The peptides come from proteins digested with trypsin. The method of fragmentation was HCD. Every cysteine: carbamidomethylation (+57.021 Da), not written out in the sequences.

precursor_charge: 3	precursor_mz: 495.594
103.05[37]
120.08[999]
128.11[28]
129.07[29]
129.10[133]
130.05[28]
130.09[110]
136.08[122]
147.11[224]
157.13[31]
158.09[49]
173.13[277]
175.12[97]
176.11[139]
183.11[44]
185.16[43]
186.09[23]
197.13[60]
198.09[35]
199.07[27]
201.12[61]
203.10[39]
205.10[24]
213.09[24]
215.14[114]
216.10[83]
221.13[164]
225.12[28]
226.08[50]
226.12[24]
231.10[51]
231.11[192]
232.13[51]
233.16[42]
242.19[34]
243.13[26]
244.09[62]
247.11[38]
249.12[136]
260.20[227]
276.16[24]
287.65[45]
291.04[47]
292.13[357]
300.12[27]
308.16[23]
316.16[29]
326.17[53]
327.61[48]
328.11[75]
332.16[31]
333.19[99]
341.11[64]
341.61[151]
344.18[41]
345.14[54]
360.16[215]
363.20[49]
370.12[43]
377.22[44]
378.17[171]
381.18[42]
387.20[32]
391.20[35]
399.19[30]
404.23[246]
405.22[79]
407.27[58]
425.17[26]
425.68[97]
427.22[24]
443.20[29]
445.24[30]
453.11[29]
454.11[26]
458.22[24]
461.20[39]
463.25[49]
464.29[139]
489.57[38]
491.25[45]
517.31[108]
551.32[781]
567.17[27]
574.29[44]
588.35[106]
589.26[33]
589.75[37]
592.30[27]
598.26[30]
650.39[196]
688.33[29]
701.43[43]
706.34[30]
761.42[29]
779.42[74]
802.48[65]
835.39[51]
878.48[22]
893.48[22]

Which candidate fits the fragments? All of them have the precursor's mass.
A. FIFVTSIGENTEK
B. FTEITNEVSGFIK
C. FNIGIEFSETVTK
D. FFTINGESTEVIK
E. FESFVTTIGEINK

B, that is, FTEITNEVSGFIK.

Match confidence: secure
Fragment annotation:
| m/z | ion |
|---|---|
| 120.08 | imm. F |
| 129.10 | y1-H2O |
| 130.09 | y1-NH3 |
| 147.11 | y1 |
| 197.13 | internal IT-H2O |
| 198.09 | internal TN-H2O |
| 205.10 | internal GF |
| 215.14 | internal IT |
| 216.10 | internal TN |
| 221.13 | a2 |
| 225.12 | internal EI-H2O |
| 226.08 | internal NE-H2O |
| 231.11 | b2-H2O |
| 242.19 | y2-H2O |
| 243.13 | internal EI |
| 244.09 | internal NE |
| 249.12 | b2 |
| 260.20 | y2 |
| 276.16 | y5(2+) |
| 292.13 | internal SGF |
| 326.17 | internal TEI-H2O |
| 344.18 | internal TEI |
| 345.14 | internal TNE |
| 360.16 | b3-H2O |
| 378.17 | b3 |
| 391.20 | internal VSGF |
| 407.27 | y3 |
| 463.25 | a4 |
| 464.29 | y4 |
| 491.25 | b4 |
| 551.32 | y5 |
| 574.29 | b5-H2O |
| 592.30 | b5 |
| 650.39 | y6 |
| 688.33 | b6-H2O |
| 706.34 | b6 |
| 761.42 | y7-H2O |
| 835.39 | b7 |
| 893.48 | y8 |